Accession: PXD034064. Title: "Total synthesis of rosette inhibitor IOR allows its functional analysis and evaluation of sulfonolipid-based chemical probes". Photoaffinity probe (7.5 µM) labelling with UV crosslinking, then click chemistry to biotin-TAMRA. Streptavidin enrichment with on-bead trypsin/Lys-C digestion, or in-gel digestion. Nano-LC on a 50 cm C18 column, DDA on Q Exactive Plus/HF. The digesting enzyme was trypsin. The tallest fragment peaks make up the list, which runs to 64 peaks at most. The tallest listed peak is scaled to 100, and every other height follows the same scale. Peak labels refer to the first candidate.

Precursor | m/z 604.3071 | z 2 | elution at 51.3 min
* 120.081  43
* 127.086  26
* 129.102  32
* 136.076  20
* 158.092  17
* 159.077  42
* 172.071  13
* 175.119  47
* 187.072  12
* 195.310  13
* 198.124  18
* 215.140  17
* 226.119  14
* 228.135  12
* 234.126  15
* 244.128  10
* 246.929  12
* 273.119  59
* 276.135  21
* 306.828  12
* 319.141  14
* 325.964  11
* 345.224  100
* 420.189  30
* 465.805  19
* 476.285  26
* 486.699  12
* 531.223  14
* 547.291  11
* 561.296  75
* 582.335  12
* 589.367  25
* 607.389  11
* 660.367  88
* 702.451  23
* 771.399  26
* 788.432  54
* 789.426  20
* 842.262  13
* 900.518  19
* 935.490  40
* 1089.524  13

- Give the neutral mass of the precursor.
  A neutral mass of 1206.600 Da follows from (m/z − 1.00728) × 2.

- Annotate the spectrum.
  175.119 y(1) +R | 345.224 y(3) +LG | 561.296 y(5) +TD | 660.367 y(6) +V | 788.432 y(7) +Q | 935.490 y(8) +F | 159.077 b(2) +TG | 273.119 b(3) +N | 420.189 b(4) +F | 158.092 y(1)-NH3 | 771.399 y(7)-NH3 | 1089.524 y(10)-NH3 | 531.223 b(5)-NH3 | 172.071 int GN | 228.135 int QV | 276.135 int FQ | 319.141 int GNF | 120.081 Imm-F

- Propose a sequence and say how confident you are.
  {"TGNFQVTDLGR": 0.99}